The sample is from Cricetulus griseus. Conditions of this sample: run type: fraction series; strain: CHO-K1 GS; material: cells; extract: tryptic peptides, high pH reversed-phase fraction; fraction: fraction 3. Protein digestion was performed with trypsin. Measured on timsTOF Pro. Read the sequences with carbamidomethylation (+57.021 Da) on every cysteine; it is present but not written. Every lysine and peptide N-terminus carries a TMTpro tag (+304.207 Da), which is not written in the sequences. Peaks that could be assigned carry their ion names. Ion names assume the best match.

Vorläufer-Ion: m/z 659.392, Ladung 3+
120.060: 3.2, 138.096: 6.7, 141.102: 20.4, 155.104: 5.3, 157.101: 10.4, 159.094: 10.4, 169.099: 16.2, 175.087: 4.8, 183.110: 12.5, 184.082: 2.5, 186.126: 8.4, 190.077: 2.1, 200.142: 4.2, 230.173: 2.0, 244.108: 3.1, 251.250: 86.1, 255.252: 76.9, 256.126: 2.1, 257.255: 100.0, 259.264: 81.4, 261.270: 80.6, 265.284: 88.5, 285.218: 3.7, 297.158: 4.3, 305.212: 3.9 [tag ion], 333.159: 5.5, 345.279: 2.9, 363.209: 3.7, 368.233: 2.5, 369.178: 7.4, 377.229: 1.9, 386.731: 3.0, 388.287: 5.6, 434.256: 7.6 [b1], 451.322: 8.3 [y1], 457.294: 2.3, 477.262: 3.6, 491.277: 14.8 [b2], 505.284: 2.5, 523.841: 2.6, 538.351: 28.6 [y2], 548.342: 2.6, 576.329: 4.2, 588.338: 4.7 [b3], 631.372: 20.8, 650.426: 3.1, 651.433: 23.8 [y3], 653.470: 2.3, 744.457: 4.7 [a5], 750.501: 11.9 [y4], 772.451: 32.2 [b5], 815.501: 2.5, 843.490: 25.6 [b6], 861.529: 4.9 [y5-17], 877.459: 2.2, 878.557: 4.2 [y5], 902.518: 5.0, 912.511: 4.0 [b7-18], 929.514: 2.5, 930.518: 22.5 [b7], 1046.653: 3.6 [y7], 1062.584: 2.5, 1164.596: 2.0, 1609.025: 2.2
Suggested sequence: EGPALASPAQVLSK, 99%
PTMs: only the fixed ones
Formula: C76[13C]14H152N18[15N]4O26
Calculated monoisotopic mass: 1975.1599 Da
Matched intensity: 22%
Bond coverage: 11 of 13
Order taken from the database: A4-L5, P8-A9